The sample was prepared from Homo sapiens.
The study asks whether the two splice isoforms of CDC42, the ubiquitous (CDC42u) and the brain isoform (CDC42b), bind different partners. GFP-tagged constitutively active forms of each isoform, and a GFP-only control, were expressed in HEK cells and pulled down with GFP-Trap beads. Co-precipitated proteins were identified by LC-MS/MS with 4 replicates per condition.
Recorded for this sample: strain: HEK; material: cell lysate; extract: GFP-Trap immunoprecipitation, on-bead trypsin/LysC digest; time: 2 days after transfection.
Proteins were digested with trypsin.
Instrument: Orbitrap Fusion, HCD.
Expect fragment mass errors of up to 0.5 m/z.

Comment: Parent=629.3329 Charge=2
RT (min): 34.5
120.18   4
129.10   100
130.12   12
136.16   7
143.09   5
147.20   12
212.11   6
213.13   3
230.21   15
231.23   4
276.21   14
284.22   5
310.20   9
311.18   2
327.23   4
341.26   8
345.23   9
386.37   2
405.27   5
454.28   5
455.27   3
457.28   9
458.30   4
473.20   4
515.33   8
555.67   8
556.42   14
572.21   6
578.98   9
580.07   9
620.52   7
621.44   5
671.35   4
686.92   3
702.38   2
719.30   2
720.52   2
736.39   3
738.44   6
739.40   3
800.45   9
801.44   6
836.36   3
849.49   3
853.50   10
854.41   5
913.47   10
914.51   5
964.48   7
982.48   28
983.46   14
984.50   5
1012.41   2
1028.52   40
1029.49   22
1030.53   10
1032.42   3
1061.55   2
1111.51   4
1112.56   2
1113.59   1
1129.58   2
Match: TQRAFSKYEK - 99%
Molecular formula: C56H88N16O17; Precursor error: -0.1 ppm; Protein: Tubulin delta chain (TUBD1, Q9UJT1); Species: Homo sapiens; Order not fixed by the main ion series: F5-Y8
Interpreted peaks:
147.20	y1
276.21	y2
1028.52	y8
578.98	y9^2
230.21	b2
386.37	b3
457.28	b4
982.48	b8
1111.51	b9
556.42	b9^2
129.10	y1-H2O
212.11	b2-H2O
964.48	b8-H2O
620.52	precursor-H2O^2
120.18	imm(F)
136.16	imm(Y)
983.46	b8 M+1
1029.49	y8 M+1
1112.56	b9 M+1